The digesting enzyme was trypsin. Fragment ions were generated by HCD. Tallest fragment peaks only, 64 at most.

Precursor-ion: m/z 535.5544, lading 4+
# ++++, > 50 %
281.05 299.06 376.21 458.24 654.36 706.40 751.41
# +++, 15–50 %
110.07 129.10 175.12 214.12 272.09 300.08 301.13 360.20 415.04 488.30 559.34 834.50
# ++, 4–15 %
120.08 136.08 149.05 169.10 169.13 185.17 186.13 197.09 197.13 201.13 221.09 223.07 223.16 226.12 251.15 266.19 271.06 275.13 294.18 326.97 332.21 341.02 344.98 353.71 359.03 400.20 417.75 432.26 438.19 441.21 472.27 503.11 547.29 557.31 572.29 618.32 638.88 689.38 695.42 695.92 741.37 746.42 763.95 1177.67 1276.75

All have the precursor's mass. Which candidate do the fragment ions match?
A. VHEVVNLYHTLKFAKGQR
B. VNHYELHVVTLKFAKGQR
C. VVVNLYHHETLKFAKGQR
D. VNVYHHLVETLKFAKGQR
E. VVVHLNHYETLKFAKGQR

D fits best. The number of matched b and y ions is 8 for A, 9 for B, 9 for C, 14 for D and 9 for E.

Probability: 99%
Peak assignments:
mz,ion
110.07,imm. H
120.08,imm. F
136.08,imm. Y
175.12,y1
186.13,a2
197.09,b2-17
214.12,b2
353.71,y6^2
360.20,y3
400.20,internal-VYH
417.75,y7^2
438.19,internal-YHH
458.24,b4-18
488.30,y4
559.34,y5
638.88,y11^2
689.38,y6-17
695.42,y12^2
695.92,y12^2 M+1
706.40,y6
763.95,y13^2
834.50,y7
1177.67,y10
1276.75,y11